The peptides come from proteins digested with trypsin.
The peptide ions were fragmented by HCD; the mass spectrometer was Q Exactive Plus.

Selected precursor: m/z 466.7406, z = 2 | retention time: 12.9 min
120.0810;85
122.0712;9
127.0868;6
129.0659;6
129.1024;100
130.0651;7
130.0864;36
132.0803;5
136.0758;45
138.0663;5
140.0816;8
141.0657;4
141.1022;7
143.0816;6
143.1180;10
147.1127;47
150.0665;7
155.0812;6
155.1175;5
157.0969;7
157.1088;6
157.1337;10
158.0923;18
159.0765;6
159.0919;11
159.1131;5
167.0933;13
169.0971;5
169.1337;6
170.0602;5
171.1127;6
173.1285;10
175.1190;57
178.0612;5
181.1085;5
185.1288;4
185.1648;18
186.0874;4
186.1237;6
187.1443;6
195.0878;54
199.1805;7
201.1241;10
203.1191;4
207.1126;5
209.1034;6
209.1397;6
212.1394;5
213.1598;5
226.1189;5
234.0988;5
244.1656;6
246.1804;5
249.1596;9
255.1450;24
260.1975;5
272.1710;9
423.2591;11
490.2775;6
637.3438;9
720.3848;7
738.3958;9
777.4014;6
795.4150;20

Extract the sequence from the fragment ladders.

The precursor is at m/z 466.7406, its charge is 2+, and its neutral mass is 931.467 Da.

y ions read from the C-terminal end; the starting point is water plus a proton (19.018):
y1 175.1190: +156.1012 = R
y2 272.1710: +97.0520 = P
y4 490.2775: +218.1065 = possibly A + F
y5 637.3438: +147.0663 = F
y6 738.3958: +101.0520 = T
y7 795.4150: +57.0192 = G
Difference between MH+ and the last y ion: 137.06 = H

What the steps support is HGTF<218.1065>PR; they leave the rest open.

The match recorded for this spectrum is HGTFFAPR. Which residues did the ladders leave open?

218.1065 = FA (calculated 218.106)
Total: 931.466 Da calculated, 931.467 Da from the precursor.

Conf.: 0.99
Fragment assignments:
| m/z | ion |
|---|---|
| 120.08 | imm. F |
| 157.11 | y1-H2O |
| 158.09 | y1-NH3 |
| 167.09 | a2 |
| 175.12 | y1 |
| 195.09 | b2 |
| 255.15 | y2-NH3 |
| 272.17 | y2 |
| 490.28 | y4 |
| 637.34 | y5 |
| 720.38 | y6-H2O |
| 738.40 | y6 |
| 777.40 | y7-H2O |
| 795.42 | y7 |